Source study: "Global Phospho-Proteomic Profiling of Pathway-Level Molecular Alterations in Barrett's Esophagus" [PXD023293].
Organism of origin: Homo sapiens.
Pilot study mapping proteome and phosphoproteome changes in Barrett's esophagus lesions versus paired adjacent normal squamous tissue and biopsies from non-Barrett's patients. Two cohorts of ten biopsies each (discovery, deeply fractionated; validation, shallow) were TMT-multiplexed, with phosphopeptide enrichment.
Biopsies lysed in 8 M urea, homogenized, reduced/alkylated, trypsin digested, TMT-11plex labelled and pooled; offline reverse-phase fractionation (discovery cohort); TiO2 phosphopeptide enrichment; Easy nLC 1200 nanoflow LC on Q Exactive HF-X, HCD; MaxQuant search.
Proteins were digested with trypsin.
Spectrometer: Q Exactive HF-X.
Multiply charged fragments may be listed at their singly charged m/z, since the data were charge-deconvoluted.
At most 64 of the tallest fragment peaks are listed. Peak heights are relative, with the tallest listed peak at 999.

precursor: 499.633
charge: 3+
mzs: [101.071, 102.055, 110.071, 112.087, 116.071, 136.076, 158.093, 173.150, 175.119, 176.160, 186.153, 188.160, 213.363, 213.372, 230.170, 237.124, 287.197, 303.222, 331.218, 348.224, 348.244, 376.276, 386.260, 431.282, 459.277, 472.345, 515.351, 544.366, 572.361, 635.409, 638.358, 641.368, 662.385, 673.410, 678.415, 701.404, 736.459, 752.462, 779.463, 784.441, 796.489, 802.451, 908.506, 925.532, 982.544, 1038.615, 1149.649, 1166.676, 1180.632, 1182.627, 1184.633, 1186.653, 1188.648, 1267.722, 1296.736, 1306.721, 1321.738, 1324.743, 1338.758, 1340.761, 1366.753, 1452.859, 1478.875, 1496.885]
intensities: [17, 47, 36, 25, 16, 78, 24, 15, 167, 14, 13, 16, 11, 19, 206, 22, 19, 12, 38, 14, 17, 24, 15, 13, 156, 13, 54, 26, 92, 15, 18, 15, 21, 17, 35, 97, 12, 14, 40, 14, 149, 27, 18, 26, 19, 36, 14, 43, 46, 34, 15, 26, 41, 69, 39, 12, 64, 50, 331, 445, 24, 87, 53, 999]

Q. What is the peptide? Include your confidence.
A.
  [TMT6plex]-TQLETYK[TMT6plex]R (firm)

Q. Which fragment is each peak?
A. y1+ = 175.119, y3++ = 348.224, y4+ = 796.489, y5+ = 925.532, y6+ = 1038.615, y7+ = 1166.676, b1+ = 331.218, b2+ = 459.277, b3+ = 572.361, b4+ = 701.404, b5+ = 802.451, y1-NH3+ = 158.093, y2-NH3+ = 515.351, y3-NH3+ = 678.415, y4-NH3+ = 779.463, y5-NH3+ = 908.506, y7-NH3+ = 1149.649, b5-H2O+ = 784.441, a1+ = 303.222, a2+ = 431.282, a3+ = 544.366, a4+ = 673.410, parent+ = 1496.885, immonium Q = 101.071, immonium E = 102.055, immonium R-NH3 = 112.087, immonium Y = 136.076, cleaved tag = 230.170

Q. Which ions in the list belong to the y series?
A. y1, y3, y4, y5, y6 and y7.

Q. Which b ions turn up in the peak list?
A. b1, b2, b3, b4 and b5.

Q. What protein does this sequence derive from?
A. Protein Hook homolog 1 (HOOK1, Q9UJC3), residues 369 to 376.